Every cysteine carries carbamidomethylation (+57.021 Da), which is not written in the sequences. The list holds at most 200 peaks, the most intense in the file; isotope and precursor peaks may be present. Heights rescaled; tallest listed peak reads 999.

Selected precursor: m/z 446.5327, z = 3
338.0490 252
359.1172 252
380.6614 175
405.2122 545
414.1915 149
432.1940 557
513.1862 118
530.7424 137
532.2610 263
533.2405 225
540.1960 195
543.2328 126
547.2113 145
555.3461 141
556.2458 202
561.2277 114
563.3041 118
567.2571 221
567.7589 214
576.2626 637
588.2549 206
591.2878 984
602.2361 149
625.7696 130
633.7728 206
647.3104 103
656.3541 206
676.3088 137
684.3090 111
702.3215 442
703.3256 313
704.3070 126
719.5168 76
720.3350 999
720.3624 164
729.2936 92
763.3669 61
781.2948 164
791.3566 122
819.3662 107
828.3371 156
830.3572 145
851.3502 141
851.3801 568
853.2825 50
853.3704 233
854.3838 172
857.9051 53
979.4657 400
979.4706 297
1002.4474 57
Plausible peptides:
  ADGDKMEWTER 0.99
Elemental formula: C55H84N16O21S
Error: +3.4 ppm
Matched intensity: 54%
Source protein: Amelogenin/CpxP-related protein (CCNA_03997, A0A0H3J1T3)
Residues: 126-136
Ions assigned: 359.1172 b4, 405.2122 y3, 432.1940 int. GDKM, 567.2571 y9-H2O^2+, 567.7589 y9-H2O^2+ iso1, 576.2626 y9^2+, 591.2878 y4, 633.7728 y10^2+, 702.3215 y5-H2O, 703.3256 y5-H2O iso1, 720.3350 y5, 729.2936 b7-H2O, 851.3801 y6, 979.4657 y7

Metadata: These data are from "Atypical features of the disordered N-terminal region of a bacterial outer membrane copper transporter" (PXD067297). The origin of the sample is Caulobacter vibrioides NA1000. Recorded for this sample: strain: NA1000; medium: PYE. The digesting enzyme was trypsin. Run on timsTOF Pro.